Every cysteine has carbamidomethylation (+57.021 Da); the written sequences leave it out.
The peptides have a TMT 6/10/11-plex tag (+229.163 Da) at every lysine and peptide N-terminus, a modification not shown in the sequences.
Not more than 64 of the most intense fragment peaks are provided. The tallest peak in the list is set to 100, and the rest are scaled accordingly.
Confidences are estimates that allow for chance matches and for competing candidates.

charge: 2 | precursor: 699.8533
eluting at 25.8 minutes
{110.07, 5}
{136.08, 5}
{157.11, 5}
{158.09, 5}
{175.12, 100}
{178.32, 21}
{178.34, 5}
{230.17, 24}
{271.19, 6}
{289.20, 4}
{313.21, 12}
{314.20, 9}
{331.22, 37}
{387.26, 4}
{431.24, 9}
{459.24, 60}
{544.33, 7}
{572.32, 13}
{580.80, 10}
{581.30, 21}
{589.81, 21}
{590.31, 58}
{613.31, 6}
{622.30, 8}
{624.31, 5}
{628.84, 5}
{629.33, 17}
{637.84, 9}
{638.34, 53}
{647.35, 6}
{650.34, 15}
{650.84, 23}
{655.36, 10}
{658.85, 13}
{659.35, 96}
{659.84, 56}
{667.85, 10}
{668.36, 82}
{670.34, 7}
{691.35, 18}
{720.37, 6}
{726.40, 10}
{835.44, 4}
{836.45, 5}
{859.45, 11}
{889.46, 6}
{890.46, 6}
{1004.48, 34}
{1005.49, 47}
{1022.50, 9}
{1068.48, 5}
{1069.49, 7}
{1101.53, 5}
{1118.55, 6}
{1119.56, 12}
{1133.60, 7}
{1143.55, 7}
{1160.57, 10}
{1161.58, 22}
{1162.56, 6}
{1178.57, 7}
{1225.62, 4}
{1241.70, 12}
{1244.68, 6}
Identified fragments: 175.12 (y1 +R) | 331.22 (y2 +R) | 459.24 (b3 +GGD) | 572.32 (b4 +L) | 1068.48 (b8) | 157.11 (y1-H2O) | 158.09 (y1-NH3) | 313.21 (y2-H2O) | 314.20 (y2-NH3) | 655.36 (b5-CH4SO) | 726.40 (b6-CH4SO) | 889.46 (b7-CH4SO) | 1004.48 (b8-CH4SO) | 431.24 (a3) | 544.33 (a4) | 667.85 (precursor-CH4SO 2+) | 136.08 (Y immonium) | 230.17 (cleaved tag) | 890.46 (b7-CH4SO isotope)
Candidate: GGDLM[Oxidation]AYDRR (confidence 90%)
Mods: oxidation on M5 | Formula: C55[13C]4H96N17[15N]O19S | Calculated monoisotopic mass: 1397.6924 Da | Precursor mass error: -0.3 ppm | Explained intensity: 32% | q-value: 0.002 | Taxon: Homo sapiens | Observed mass: 1397.692 Da

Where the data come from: Origin (species): Homo sapiens. Conditions of this sample: material: cultured cells. The proteins underwent trypsin digestion. Fragmentation by HCD; spectra measured on Orbitrap Fusion Lumos.